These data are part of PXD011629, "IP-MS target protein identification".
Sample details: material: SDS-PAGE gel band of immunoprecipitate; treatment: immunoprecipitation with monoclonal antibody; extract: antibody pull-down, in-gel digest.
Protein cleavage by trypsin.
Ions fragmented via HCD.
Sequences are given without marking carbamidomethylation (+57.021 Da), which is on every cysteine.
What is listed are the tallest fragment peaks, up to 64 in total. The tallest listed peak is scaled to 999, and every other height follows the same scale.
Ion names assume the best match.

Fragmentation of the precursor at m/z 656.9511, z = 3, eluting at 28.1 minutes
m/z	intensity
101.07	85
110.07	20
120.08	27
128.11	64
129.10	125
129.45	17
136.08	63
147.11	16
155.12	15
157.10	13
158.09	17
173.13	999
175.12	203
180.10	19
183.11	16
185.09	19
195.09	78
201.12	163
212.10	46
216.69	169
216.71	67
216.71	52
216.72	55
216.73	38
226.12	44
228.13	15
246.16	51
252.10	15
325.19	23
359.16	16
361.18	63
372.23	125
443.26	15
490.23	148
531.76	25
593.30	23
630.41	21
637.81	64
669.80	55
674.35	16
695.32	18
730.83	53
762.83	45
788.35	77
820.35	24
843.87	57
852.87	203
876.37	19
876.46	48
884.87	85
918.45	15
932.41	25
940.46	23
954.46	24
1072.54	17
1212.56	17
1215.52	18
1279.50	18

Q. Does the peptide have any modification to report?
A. Yes; oxidation on M7.

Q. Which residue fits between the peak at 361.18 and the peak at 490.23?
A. They sit 129.05 apart, and that matches glutamate (E) (residue mass 129.04).

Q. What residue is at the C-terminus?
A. R, arginine.

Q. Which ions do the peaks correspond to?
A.
y1-NH3	158.09
a2	173.13
y1	175.12
b2-H2O	183.11
b2	201.12
y3	361.18
y4	490.23
y9²⁺	531.76
y11-CH4SO²⁺	637.81
y11²⁺	669.80
y13-CH4SO²⁺	730.83
y13²⁺	762.83
y14-CH4SO²⁺	788.35
y14²⁺	820.35
y15-CH4SO²⁺	852.87
y15²⁺	884.87
y8-NH3	932.41

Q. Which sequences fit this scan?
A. TVEDADM(ox)ELTSRDEGER (prob. 0.99)

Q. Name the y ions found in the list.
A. y1, y3, y4, y9, y11, y13, y14 and y15.

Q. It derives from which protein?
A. Anaphase-promoting complex subunit 5 (ANAPC5, Q9UJX4, Homo sapiens), residues 169 to 185.

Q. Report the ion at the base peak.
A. m/z 173.13 is a2: the first 2 residues (TV), charge 1+, minus CO.